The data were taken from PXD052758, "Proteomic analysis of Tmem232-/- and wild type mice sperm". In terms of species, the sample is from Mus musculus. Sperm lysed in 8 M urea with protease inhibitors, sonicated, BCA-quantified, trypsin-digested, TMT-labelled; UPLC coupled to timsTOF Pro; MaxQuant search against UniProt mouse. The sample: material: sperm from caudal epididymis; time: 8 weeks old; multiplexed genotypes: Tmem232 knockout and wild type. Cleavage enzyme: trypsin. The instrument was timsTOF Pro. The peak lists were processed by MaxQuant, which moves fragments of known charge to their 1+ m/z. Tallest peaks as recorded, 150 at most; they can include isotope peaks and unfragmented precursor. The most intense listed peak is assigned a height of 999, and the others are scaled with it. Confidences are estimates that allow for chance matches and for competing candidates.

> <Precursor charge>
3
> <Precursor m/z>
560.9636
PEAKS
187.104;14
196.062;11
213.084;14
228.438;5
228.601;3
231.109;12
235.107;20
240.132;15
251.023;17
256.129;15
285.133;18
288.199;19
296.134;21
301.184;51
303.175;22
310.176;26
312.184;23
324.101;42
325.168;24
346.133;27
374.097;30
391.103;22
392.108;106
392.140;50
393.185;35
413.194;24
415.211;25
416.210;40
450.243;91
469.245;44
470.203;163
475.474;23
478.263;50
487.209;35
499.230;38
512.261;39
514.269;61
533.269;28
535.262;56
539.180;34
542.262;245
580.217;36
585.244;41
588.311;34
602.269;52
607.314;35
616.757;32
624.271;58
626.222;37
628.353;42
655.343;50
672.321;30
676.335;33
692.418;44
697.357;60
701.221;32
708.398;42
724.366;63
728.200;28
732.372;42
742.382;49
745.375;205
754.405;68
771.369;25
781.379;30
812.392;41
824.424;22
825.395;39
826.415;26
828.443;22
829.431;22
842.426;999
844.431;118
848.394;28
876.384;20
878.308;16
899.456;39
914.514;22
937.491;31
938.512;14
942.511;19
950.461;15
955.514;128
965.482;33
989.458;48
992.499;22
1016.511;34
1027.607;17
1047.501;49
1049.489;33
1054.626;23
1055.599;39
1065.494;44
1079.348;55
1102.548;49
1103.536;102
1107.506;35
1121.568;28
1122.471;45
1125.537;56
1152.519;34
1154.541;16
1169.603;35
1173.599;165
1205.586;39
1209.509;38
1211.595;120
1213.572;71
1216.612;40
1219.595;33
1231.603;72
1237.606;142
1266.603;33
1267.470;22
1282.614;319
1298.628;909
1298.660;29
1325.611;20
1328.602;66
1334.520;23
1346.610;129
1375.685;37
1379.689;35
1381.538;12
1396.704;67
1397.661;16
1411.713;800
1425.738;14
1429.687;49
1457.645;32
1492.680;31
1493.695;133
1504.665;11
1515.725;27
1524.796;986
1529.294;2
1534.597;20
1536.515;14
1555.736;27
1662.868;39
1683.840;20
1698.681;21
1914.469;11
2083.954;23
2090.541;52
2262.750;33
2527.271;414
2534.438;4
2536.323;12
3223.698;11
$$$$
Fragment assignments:
y2 +YK 310.176
y3 +C[Carbamidomethyl] 470.203
y5 +KV 697.357
y6 +D 812.392
y9 +GWR 1211.595
y10 +S 1298.628
y11 +L 1411.713
y12 +L 1524.796
Peptide: GVLLSGWRDKVC[Carbamidomethyl]YK, 99%
Mods: carbamidomethylation on C12; Chemical formula: C76H121N21O20S; Monoisotopic mass: 1679.8817 Da; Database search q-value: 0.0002; Taxon: Mus musculus; Precursor neutral mass: 1679.869 Da; Residues whose order the peaks leave open: G1-V2, G6-R8, K10-V11, Y13-K14